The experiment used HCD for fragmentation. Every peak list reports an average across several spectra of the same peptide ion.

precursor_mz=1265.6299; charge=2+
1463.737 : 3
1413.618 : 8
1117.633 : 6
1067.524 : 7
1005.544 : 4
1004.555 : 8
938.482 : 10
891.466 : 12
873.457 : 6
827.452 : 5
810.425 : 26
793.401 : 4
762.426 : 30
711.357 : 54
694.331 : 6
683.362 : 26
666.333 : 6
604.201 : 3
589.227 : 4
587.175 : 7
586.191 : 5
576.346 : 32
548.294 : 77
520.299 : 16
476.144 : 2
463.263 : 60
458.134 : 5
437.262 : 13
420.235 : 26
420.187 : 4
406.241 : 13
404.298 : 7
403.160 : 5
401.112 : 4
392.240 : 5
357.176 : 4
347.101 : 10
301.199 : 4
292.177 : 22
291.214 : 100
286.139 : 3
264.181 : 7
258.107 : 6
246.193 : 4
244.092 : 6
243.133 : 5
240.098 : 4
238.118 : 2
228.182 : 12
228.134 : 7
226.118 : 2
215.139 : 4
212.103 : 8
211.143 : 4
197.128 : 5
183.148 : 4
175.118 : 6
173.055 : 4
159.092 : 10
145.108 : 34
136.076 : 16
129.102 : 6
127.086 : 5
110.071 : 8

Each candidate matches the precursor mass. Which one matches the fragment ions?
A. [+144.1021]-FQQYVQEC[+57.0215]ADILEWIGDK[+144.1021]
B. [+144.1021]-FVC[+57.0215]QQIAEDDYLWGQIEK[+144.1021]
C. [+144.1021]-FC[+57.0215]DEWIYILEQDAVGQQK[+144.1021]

A, [+144.1021]-FQQYVQEC[+57.0215]ADILEWIGDK[+144.1021]. Matching b and y ions: 17 for A, 2 for B and 2 for C.

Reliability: confident
Annotation: 136.076 -> immonium Y | 145.108 -> whole tag | 159.092 -> immonium W | 173.055 -> GD internal | 215.139 -> LE-CO internal | 228.134 -> VQ internal | 240.098 -> QE-H2O internal | 243.133 -> LE internal | 258.107 -> QE internal | 264.181 -> a1 | 286.139 -> IGD internal | 291.214 -> y1 | 292.177 -> b1 | 347.101 -> C[+57.0215]AD internal | 357.176 -> VQE internal | 392.240 -> a2 | 406.241 -> y2 | 420.187 -> QQY internal | 420.235 -> b2 | 463.263 -> y3 | 476.144 -> EC[+57.0215]AD internal | 520.299 -> a3 | 548.294 -> b3 | 576.346 -> y4 | 683.362 -> a4 | 694.331 -> b4-NH3 | 711.357 -> b4 | 762.426 -> y5 | 793.401 -> b5-NH3 | 810.425 -> b5 | 873.457 -> y6-H2O | 891.466 -> y6 | 938.482 -> b6 | 1004.555 -> y7 | 1005.544 -> y7 iso1 | 1067.524 -> b7 | 1117.633 -> y8 | 1413.618 -> b10 | 1463.737 -> y11